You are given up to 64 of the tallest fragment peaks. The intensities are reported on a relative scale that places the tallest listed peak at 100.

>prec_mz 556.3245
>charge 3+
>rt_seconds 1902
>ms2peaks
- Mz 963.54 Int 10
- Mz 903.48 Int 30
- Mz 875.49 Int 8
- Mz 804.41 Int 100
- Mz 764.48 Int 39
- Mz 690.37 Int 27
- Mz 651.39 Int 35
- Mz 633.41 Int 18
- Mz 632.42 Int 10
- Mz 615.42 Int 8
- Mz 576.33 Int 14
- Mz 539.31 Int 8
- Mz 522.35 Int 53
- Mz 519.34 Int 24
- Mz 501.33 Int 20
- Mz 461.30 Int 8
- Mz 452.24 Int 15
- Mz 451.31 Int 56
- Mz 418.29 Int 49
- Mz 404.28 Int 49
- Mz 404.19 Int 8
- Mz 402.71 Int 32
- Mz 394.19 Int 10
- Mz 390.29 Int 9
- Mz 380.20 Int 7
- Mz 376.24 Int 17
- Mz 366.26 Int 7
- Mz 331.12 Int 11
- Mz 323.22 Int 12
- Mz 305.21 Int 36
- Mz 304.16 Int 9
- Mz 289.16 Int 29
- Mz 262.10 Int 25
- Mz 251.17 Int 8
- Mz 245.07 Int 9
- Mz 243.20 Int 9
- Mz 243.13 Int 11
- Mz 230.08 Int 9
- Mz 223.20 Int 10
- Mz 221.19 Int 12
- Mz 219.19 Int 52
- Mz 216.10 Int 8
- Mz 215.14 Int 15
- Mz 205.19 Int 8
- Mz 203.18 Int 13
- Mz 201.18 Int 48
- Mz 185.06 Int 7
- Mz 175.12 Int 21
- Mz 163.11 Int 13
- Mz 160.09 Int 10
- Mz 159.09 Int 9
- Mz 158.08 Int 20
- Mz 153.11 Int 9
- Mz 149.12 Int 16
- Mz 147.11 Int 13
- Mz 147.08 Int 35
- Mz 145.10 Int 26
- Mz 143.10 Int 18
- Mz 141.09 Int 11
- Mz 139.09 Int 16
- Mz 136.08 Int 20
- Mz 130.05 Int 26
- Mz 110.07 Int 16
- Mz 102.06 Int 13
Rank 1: (+304.21)-VGDNNVLEAK(+304.21)
Probability correct: 0.99
Formula: C58[13C]14H123N19[15N]2O23 | Precursor error: +0.3 ppm | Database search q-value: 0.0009 | Source protein: Dynactin subunit 6 (C7M84_006405, A0A3R7STZ8) | Residues: 90-99 | Species: Penaeus vannamei | Neutral mass: 1665.952 Da | Order not shown by the fragments: none
Assigned peaks:
- 804.41: b_5
- 451.31: y_1
- 522.35: y_2
- 404.28: b_1
- 764.48: y_4
- 651.39: y_3
- 903.48: b_6
- 690.37: b_4
- 576.33: b_3
- 102.06: Imm-E
- 461.30: b_2

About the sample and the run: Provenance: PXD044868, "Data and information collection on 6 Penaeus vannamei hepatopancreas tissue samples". The material is from Penaeus vannamei. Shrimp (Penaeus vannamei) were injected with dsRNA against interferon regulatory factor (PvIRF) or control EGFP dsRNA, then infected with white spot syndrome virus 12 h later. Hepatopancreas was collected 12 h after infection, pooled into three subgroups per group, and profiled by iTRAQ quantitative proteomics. The sample: material: hepatopancreas; treatment: white spot syndrome virus infection; time: 12 h post infection. Proteolysis: trypsin. Data were collected on Q Exactive HF.